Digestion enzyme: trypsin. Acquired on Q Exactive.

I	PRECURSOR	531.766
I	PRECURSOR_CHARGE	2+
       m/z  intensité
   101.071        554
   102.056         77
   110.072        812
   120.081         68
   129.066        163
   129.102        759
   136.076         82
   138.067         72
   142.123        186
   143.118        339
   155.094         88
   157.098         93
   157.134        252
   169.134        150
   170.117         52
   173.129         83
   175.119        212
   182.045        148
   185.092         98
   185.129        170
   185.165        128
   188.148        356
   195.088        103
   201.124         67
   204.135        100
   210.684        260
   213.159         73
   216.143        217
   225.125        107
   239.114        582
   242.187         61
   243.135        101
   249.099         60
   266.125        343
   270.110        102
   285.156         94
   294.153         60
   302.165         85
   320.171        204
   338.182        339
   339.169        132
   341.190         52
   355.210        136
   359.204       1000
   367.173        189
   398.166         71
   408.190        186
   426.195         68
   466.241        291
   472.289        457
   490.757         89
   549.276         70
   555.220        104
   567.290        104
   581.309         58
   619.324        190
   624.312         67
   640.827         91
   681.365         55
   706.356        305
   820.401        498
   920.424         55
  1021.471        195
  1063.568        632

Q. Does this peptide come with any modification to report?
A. Yes. Modification entry: oxidation on M5.

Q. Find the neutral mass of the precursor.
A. Multiplying (m/z − 1.00728) by 2 gives a neutral mass of 1061.517 Da.

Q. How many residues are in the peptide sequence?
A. 9 residues in total.

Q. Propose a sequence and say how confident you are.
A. EINSM(ox)LPSR (confident)

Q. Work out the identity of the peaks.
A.
y3	359.204
y7	820.401
y4	472.289
y6	706.356
y1	175.119
y5	619.324
b3-H2O	339.169
b2-H2O	225.125
b2	243.135
a1	102.056
b4-H2O	426.195
y3-H2O	341.190

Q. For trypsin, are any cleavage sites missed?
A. Count: 0.

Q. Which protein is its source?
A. Alpha-acetolactate decarboxylase (alsD, Q04777), residues 116 to 124.

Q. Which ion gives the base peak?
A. The peak at m/z 359.204 comes from y3, that is, the last 3 residues (PSR), charge 1+.